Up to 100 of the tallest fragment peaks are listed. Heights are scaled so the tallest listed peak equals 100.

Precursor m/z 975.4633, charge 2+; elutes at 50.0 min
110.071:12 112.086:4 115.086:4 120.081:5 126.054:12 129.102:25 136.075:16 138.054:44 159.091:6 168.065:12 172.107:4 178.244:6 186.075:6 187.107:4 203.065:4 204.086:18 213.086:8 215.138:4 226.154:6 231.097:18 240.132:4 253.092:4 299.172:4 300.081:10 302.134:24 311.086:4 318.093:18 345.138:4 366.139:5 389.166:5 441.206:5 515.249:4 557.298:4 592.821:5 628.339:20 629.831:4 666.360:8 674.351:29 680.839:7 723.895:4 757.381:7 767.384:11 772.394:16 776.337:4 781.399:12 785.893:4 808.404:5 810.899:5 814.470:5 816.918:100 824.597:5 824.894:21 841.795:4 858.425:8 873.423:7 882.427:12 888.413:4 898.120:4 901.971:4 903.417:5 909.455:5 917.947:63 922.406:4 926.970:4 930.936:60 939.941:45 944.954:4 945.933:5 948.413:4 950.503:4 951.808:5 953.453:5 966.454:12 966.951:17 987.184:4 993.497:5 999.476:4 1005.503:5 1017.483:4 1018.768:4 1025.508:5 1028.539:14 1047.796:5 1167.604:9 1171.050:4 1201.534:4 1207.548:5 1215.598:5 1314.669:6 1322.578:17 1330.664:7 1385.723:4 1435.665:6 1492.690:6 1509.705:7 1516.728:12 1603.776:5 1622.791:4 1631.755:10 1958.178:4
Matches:
- DSDVGEYRAVTELGRPDA (confidence 99%)
Modified residues: none; Molecular formula: C81H128N24O32; Error: -0.3 ppm; Matched intensity: 54%; Backbone bonds with an ion: 15 of 17; Species: Homo sapiens; Residues the ladder does not order: G5-E6, A9-V10
Fragment assignments: immonium R-NH3 at 112.086; immonium Y at 136.075; b2 at 203.065; int(PD) at 213.086; int(TE) at 231.097; b3-H2O at 300.081; y3 at 302.134; b3 at 318.093; y4-NH3 at 441.206; y11++ at 592.821; y6 at 628.339; y12++ at 674.351; y7 at 757.381; y14++ at 767.384; y15-NH3++ at 808.404; y15++ at 816.918; b15++ at 824.894; y8 at 858.425; b16++ at 873.423; y17++ at 917.947; b17++ at 930.936; precursor-H2O++ at 966.454; precursor-NH3++ at 966.951; y10 at 1028.539; y11-NH3 at 1167.604; b12 at 1322.578; y12-NH3 at 1330.664; b13 at 1435.665; b14 at 1492.690; y14-NH3 at 1516.728; b15-NH3 at 1631.755

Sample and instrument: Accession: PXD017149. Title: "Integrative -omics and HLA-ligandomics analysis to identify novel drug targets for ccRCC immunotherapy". The biological material was derived from Homo sapiens. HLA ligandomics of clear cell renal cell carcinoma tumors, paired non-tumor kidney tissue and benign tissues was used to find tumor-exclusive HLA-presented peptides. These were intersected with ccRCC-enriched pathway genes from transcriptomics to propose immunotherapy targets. The sample: material: tumor tissue; clinical group: clear cell renal cell carcinoma; extract: HLA class II peptides (Tü39 and L243 immunoprecipitation). The peptides were measured without protease digestion. Peptides were fragmented with HCD and the spectra were recorded on LTQ Orbitrap.